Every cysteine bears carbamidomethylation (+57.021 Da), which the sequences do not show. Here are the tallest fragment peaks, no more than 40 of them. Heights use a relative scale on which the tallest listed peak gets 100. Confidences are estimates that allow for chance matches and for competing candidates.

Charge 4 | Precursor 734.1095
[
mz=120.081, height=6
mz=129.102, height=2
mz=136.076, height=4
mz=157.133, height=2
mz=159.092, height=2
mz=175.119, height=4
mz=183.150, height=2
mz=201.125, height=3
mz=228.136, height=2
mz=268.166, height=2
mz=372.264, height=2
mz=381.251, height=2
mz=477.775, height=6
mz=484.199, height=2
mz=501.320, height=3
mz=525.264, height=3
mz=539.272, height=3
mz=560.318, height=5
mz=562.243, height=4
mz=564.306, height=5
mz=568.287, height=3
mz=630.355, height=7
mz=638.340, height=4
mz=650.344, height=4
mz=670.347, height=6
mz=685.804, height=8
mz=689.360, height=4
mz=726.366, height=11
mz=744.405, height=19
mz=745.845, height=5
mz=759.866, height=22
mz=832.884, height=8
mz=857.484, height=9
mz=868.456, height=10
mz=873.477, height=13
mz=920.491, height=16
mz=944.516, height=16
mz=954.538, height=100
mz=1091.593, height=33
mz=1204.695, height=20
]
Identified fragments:
F immonium 120.081
Y immonium 136.076
y1 175.119
internal-LN 228.136
y8^2 477.775
y4 501.320
internal-FFIM 539.272
y5 630.355
b12^2 685.804
y6 744.405
y7 857.484
y8 954.538
Candidates:
  FMTHDKDFGYGAFFIMAPLNEQVVR, 90%
Calculated mass: 2932.4040 Da
Share of listed intensity explained: 45%
From protein: Saccharopine dehydrogenase domain-containing protein (BN1205_030610, B9PZR5)
Protein positions: 243-267
Protein's organism: Toxoplasma gondii
Observed mass: 2932.409 Da
Order not fixed by the main ion series: F1-A12, F13-A17, Q22-V24

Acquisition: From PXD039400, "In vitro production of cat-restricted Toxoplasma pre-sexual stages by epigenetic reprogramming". The study covers Homo sapiens and Toxoplasma gondii RH. Sample details: strain: RH AP2XII-1 mAID / AP2XI-2 mAID; material: infected human foreskin fibroblast cells; genotype: AP2XII-1 and AP2XI-2 conditional double knockdown (auxin-inducible degron); treatment: indole-3-acetic acid (AP2 depletion); time: 48 h; medium: DMEM with 10% fetal bovine serum. Proteins were cut into peptides with trypsin. The measurements were made on Q Exactive HF.